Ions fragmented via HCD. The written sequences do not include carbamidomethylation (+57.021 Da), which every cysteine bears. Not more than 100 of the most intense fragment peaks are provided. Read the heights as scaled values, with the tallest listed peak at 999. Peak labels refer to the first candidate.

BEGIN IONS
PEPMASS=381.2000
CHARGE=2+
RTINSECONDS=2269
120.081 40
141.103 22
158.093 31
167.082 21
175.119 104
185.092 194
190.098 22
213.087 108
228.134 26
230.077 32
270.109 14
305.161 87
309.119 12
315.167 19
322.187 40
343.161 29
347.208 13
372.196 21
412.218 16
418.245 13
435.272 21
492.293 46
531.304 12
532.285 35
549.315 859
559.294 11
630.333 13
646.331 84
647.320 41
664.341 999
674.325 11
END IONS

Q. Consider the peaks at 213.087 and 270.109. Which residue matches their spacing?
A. The residue mass of glycine (G) is 57.021, which matches the gap of 57.022.

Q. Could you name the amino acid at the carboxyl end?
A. Arginine, i.e. R.

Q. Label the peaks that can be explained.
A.
175.119	y1
322.187	y2
435.272	y3
492.293	y4
549.315	y5
664.341	y6
213.087	b2
270.109	b3
158.093	y1-NH3
305.161	y2-NH3
418.245	y3-NH3
532.285	y5-NH3
647.320	y6-NH3
309.119	b4-H2O
185.092	a2
372.196	precursor-H2O(2+)
228.134	internal-GGL
230.077	internal-N[+0.9840]GG
343.161	internal-N[+0.9840]GGL
120.081	immonium F

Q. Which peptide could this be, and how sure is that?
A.
1) PN[+0.9840]GGLFR: 0.99

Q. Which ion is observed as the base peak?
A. m/z 664.341 corresponds to y6, i.e. the last 6 residues (NGGLFR), charge 1+.

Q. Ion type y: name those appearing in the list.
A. y1, y2, y3, y4, y5 and y6.